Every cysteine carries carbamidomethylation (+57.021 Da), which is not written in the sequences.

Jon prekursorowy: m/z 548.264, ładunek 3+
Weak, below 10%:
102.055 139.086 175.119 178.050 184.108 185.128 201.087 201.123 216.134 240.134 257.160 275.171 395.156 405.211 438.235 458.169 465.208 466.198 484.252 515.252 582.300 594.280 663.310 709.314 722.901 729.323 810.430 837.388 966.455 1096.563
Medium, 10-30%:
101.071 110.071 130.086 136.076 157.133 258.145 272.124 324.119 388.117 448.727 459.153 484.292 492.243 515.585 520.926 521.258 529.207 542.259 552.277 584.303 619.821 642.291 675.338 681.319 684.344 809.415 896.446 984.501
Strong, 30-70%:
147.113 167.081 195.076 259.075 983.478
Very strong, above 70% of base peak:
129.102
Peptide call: QM[+15.9949]EAALSSKENYQK (secure)
Modified residues: oxidation on M2
Calculated monoisotopic mass: 1641.7668 Da
Intensity explained: 70%
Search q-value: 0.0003
Protein match: Mitochondrial peptide methionine sulfoxide reductase (MSRA, Q9UJ68)
Residues the ladder does not order: Q1-M2
Assigned peaks: {"147.113": "y1", "275.171": "y2", "438.235": "y3", "552.277": "y4", "681.319": "y5", "809.415": "y6", "405.211": "y6++", "896.446": "y7", "448.727": "y7++", "983.478": "y8", "492.243": "y8++", "1096.563": "y9", "584.303": "y10++", "619.821": "y11++", "684.344": "y12++", "129.102": "y1-H2O", "130.086": "y1-NH3", "257.160": "y2-H2O", "258.145": "y2-NH3", "663.310": "y5-H2O", "966.455": "y8-NH3", "675.338": "y12-H2O++", "259.075": "b2-NH3", "388.117": "b3-NH3", "458.169": "b4-H2O", "459.153": "b4-NH3", "529.207": "b5-H2O", "642.291": "b6-H2O", "729.323": "b7-H2O", "101.071": "a1", "542.259": "p-H2O+++", "157.133": "int. AL-CO", "185.128": "int. AL", "201.087": "int. EA", "201.123": "int. LS", "216.134": "int. SK", "272.124": "int. EAA", "102.055": "immonium E", "136.076": "immonium Y"}

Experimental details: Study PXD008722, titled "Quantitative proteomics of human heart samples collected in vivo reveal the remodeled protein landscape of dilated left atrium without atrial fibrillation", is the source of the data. Source organism: Homo sapiens. Sample details: material: right atrium biopsy; clinical group: mitral valve regurgitation; fraction: 10. The digestion used trypsin. Instrument: Q Exactive (fragmentation by HCD).